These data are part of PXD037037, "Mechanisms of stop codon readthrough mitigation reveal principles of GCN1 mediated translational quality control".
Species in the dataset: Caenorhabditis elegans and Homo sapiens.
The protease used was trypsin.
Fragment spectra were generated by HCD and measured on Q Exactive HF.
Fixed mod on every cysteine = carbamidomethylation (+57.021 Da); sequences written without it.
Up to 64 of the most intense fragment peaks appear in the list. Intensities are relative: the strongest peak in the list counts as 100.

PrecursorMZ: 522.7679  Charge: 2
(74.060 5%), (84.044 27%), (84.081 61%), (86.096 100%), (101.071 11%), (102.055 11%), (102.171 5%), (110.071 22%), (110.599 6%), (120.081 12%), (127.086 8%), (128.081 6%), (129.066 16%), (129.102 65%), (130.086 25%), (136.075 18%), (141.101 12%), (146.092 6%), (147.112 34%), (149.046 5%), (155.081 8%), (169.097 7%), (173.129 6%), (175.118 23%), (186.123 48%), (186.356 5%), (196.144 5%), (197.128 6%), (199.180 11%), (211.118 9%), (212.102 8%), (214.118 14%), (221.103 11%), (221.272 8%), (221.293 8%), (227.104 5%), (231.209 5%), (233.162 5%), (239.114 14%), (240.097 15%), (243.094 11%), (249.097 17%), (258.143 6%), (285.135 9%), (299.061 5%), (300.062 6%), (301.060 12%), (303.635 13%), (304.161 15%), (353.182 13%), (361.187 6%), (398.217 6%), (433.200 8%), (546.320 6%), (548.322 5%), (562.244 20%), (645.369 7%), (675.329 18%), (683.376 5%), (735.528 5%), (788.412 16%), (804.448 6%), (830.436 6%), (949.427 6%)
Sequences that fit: {"QQLLEEER": 0.99}
PTMs: none; Molecular formula: C43H73N13O17; Monoisotopic mass: 1043.5247 Da; Precursor error: -3.3 ppm; Matched intensity: 32%; Bonds covered: 6 of 7; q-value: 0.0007; Observed mass: 1043.521 Da; Order not shown by the fragments: none
What each peak is:
86.096,immonium L/I
84.044,immonium E-H2O
175.118,y1
562.244,y4
675.329,y5
788.412,y6
304.161,y2
240.097,b2-NH3
239.114,b2-H2O
353.182,b3-NH3
101.071,a1
102.055,immonium E
433.200,y3